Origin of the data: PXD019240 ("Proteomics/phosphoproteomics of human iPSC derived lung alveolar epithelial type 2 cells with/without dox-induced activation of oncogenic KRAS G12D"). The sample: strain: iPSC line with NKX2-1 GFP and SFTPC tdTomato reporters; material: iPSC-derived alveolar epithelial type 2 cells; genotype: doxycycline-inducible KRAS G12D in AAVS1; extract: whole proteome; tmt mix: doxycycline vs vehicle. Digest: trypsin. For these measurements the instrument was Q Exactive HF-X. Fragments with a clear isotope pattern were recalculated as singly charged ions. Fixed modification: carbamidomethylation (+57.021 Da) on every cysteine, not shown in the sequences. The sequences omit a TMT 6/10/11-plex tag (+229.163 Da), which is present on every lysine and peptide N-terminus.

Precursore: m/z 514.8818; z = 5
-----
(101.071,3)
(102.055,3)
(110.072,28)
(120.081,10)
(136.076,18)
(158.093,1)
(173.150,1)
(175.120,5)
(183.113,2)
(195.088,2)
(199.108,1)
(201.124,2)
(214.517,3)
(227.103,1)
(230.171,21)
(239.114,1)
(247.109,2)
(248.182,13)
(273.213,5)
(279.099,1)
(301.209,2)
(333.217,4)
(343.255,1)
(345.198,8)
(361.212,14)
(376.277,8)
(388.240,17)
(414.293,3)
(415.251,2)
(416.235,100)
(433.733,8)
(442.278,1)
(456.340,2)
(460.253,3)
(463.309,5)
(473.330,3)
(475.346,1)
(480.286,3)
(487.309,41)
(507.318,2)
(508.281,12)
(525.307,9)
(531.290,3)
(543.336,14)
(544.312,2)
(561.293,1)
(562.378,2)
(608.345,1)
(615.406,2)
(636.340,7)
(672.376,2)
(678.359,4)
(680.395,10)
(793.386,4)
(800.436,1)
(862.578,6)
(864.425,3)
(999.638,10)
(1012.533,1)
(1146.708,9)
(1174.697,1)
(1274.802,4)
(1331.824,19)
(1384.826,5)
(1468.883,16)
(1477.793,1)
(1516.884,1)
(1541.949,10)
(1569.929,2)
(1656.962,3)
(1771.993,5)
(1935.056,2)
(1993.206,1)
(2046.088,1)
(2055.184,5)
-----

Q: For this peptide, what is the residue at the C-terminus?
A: Lysine (K).

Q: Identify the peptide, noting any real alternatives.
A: MFQYDSTHGKFHGTVK [99%]

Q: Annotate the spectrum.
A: {"imm. Q": 101.071, "imm. H": 110.072, "imm. F": 120.081, "imm. Y": 136.076, "intact tag": 230.171, "a1": 333.217, "b1": 361.212, "y1": 376.277, "y2": 475.346, "a2": 480.286, "b2": 508.281, "a3": 608.345, "y4-18": 615.406, "b3": 636.340, "y7": 1274.802, "y8": 1331.824, "y9": 1468.883, "y10": 1569.929, "y11": 1656.962, "y12": 1771.993, "y13": 1935.056, "y14-17": 2046.088}

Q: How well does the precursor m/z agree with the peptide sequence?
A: +0.2 ppm, based on a calculated m/z of 514.8817.

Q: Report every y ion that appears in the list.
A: y1, y2, y7, y8, y9, y10, y11, y12 and y13.

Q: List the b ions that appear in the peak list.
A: b1, b2 and b3.